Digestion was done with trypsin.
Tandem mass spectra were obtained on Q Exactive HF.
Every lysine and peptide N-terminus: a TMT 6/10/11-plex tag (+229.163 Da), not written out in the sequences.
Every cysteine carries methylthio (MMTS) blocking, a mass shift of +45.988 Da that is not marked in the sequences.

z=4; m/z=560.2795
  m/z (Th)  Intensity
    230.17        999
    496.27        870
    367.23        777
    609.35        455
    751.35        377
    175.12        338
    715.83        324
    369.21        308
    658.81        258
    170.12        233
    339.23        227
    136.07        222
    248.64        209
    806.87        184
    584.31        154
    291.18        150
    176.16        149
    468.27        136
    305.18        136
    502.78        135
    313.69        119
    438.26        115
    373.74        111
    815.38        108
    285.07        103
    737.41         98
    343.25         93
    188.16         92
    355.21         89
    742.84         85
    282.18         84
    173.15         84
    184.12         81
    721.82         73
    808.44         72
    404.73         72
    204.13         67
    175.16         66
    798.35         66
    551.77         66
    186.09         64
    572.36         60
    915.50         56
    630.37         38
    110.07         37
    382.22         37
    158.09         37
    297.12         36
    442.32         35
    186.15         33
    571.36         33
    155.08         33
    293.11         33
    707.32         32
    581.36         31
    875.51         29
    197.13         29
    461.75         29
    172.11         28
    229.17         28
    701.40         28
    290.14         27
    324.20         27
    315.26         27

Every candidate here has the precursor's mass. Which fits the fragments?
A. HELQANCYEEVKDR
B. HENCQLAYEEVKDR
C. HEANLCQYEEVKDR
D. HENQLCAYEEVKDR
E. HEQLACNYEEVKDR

Answer: A

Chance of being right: 99%
Assigned peaks: 230.17 -> cleaved tag | 496.27 -> b2 | 367.23 -> b1 | 609.35 -> b3 | 751.35 -> y10 2+ | 175.12 -> y1 | 715.83 -> y9 2+ | 369.21 -> b4 2+ | 658.81 -> y8 2+ | 339.23 -> a1 | 136.07 -> imm. Y | 248.64 -> b2 2+ | 806.87 -> y11-NH3 2+ | 584.31 -> y7 2+ | 468.27 -> a2 | 305.18 -> b3 2+ | 502.78 -> y6 2+ | 438.26 -> y5 2+ | 373.74 -> y4 2+ | 815.38 -> y11 2+ | 737.41 -> b4 | 742.84 -> y10-NH3 2+ | 184.12 -> b1 2+ | 808.44 -> b5 | 404.73 -> b5 2+ | 186.09 -> internal AN | 630.37 -> y3-NH3 | 110.07 -> imm. H | 158.09 -> y1-NH3 | 293.11 -> internal YE | 707.32 -> y9-NH3 2+ | 581.36 -> a3 | 875.51 -> y5 | 461.75 -> b6 2+ | 701.40 -> internal EVKD | 290.14 -> y2 | 324.20 -> y3 2+